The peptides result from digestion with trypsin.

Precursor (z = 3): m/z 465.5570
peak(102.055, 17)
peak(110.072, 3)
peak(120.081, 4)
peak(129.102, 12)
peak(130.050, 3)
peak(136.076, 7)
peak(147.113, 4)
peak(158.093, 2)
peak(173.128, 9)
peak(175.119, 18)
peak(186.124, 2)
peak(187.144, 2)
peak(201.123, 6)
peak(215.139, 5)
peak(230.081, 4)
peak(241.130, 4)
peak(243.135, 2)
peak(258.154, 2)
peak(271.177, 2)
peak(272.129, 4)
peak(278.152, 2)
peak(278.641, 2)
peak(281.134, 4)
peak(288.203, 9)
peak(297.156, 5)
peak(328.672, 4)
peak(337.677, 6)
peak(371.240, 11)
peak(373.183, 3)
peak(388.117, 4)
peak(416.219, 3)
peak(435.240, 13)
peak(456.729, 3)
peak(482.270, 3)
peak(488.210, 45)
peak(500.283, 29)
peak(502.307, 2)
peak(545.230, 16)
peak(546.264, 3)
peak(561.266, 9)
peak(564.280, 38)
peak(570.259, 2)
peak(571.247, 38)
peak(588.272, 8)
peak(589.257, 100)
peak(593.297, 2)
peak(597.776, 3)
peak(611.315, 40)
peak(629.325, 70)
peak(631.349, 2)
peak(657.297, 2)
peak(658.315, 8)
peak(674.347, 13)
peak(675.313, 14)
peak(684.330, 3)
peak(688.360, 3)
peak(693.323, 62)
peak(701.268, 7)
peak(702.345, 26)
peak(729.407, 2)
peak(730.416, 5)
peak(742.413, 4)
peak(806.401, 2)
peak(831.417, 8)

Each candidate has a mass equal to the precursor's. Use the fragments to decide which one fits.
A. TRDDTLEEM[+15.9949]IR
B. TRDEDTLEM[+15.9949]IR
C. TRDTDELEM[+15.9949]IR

Pick A, TRDDTLEEM[+15.9949]IR. Count of matched b and y ions: 11 for A, 6 for B and 8 for C.

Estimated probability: 99%
Labelled peaks: 102.06 = immonium E | 158.09 = y1-NH3 | 175.12 = y1 | 187.14 = internal TL-CO | 215.14 = internal TL | 241.13 = b2-NH3 | 243.14 = internal LE | 258.15 = b2 | 271.18 = y2-NH3 | 288.20 = y2 | 371.24 = y3-CH4SO | 373.18 = b3 | 435.24 = y3 | 488.21 = b4 | 500.28 = y4-CH4SO | 545.23 = b9-H2O²⁺ | 561.27 = a5 | 564.28 = y4 | 571.25 = b5-H2O | 589.26 = b5 | 629.33 = y5-CH4SO | 674.35 = a6 | 675.31 = y5-H2O | 684.33 = b6-H2O | 693.32 = y5 | 702.35 = b6 | 742.41 = y6-CH4SO | 806.40 = y6